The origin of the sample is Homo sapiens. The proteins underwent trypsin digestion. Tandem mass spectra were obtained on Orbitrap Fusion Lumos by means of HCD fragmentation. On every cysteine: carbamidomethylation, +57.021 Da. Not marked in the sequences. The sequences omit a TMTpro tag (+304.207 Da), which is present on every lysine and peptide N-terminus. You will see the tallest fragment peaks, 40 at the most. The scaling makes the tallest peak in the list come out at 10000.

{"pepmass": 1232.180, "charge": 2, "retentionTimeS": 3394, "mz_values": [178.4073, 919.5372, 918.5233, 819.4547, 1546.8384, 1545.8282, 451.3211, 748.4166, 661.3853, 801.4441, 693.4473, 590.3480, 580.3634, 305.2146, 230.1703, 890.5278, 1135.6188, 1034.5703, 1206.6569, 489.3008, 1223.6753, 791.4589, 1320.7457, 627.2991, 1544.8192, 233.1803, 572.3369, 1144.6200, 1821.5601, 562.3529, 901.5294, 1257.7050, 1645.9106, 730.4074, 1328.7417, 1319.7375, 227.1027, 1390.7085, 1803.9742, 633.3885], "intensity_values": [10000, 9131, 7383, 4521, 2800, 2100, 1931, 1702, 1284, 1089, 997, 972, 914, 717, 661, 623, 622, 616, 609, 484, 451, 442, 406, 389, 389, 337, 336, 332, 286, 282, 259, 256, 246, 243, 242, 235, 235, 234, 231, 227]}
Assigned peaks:
* 451.3211 = y1
* 580.3634 = y2
* 693.4473 = y3
* 919.5372 = y5
* 1034.5703 = y6
* 1135.6188 = y7
* 1206.6569 = y8
* 1319.7375 = y9
* 1545.8282 = y11
* 489.3008 = b2
* 590.3480 = b3
* 661.3853 = b4
* 748.4166 = b5
* 819.4547 = b6
* 918.5233 = b7
* 1144.6200 = b9
* 1257.7050 = b10
* 1328.7417 = b11
* 1544.8192 = b13
* 901.5294 = y5-18
* 572.3369 = b3-18
* 730.4074 = b5-18
* 801.4441 = b6-18
* 562.3529 = a3
* 633.3885 = a4
* 791.4589 = a6
* 890.5278 = a7
* 1223.6753 = precursor-17(2+)
* 227.1027 = PE internal
* 627.2991 = PELATD internal
* 305.2146 = whole tag
* 1546.8384 = y11 M+1
Match: PSTASAVPELATDPELEK
How sure: secure, 99%
Other candidates: none found
Molecular formula: C96[13C]14H181N21[15N]4O37
Calculated monoisotopic mass: 2462.3401 Da
Cleavages seen: 14 of 17
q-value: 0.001
Observed mass: 2462.345 Da